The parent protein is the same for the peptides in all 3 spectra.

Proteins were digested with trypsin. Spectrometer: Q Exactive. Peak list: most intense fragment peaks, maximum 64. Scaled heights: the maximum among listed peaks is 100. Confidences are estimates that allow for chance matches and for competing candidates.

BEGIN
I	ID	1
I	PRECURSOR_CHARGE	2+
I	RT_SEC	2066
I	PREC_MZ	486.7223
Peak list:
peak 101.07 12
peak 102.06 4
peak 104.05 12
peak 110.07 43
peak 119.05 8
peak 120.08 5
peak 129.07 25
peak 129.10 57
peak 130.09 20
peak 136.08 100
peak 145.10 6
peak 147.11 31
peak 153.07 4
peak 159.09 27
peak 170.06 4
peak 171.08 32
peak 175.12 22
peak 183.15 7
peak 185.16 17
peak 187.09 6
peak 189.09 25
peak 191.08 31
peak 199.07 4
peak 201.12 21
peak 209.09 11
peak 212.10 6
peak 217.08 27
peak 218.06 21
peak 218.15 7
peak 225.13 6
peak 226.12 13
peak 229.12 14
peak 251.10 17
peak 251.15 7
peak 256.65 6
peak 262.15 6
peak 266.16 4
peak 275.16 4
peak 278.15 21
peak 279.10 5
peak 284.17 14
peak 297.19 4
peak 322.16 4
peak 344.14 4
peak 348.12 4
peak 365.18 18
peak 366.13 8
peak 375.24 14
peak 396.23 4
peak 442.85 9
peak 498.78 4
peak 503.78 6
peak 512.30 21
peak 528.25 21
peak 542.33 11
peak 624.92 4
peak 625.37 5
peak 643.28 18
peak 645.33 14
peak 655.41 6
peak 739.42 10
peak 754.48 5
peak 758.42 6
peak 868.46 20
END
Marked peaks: imm(M) at 104.05; y1-H2O at 129.10; y1-NH3 at 130.09; imm(Y) at 136.08; y1 at 147.11; a2 at 189.09; b2-H2O at 199.07; b2 at 217.08; y2 at 278.15; internal DID at 344.14; internal DYS-H2O at 348.12; y3 at 365.18; internal DYS at 366.13; y4 at 528.25; y5 at 643.28
Putative IDs:
#1 TDIDYSMK: very strong

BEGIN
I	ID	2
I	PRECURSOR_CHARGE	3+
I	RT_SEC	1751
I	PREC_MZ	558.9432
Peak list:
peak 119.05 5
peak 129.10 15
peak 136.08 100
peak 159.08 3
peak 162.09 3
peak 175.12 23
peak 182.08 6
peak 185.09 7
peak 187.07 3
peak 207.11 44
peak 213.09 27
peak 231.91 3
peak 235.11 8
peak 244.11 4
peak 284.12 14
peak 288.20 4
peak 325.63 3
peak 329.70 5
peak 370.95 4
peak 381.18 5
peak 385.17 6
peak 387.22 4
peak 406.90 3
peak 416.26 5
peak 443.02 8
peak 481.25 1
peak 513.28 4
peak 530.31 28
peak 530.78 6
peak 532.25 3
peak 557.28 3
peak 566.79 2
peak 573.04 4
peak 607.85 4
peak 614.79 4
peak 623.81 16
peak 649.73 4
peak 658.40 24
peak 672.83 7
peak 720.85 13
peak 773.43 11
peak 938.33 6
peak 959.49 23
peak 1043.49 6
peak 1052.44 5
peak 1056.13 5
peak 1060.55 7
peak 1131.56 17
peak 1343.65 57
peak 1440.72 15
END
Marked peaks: imm(Y) at 136.08; internal TG at 159.08; y1 at 175.12; internal PD-CO at 185.09; internal DA at 187.07; a2 at 207.11; internal PD at 213.09; b2 at 235.11; internal PDA at 284.12; y2 at 288.20; y5^2 at 329.70; internal APPD at 381.18; internal PDAT at 385.17; y6^2 at 387.22; y3 at 416.26; y4-NH3 at 513.28; y4 at 530.31; y9^2 at 530.78; y11^2 at 623.81; y5 at 658.40; y13^2 at 720.85; y6 at 773.43; y8 at 959.49; y9 at 1060.55; y12 at 1343.65; y13 at 1440.72
Putative IDs:
#1 YAPPDATGEDKNQLR: very strong

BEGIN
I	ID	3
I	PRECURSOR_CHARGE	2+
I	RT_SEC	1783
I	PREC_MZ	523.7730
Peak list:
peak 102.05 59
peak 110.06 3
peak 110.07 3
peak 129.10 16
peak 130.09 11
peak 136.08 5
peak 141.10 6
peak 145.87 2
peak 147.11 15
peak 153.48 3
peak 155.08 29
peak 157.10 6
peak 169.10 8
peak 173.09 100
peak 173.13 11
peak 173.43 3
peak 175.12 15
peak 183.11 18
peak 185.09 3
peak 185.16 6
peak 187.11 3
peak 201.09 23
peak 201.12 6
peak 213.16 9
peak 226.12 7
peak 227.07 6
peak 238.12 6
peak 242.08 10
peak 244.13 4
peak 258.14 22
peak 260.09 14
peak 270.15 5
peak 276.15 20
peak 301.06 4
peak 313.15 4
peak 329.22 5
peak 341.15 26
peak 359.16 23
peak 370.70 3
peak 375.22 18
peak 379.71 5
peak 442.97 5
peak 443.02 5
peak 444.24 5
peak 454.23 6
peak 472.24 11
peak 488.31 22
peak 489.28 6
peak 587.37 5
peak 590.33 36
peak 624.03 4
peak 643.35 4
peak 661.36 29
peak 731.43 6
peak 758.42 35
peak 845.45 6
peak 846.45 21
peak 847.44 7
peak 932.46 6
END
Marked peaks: y1-H2O at 129.10; y1-NH3 at 130.09; y1 at 147.11; a2 at 173.09; b2 at 201.09; internal GSV-H2O at 226.12; internal DGS-H2O at 242.08; internal GSV at 244.13; y2-H2O at 258.14; internal DGS at 260.09; y2 at 276.15; internal DGSV at 359.16; y3 at 375.22; y4 at 488.31; y5 at 587.37; y7 at 731.43; y8 at 846.45
Putative IDs:
#1 AEDGSVLVEK: very strong

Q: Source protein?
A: Uncharacterized protein (HMPREF9195_00888, A0AA87NR89, Treponema medium).

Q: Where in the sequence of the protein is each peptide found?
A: YAPPDATGEDKNQLR (80-94), AEDGSVLVEK (788-797), TDIDYSMK (858-865).

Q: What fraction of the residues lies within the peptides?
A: Sequence coverage: 33/867 residues, 4%.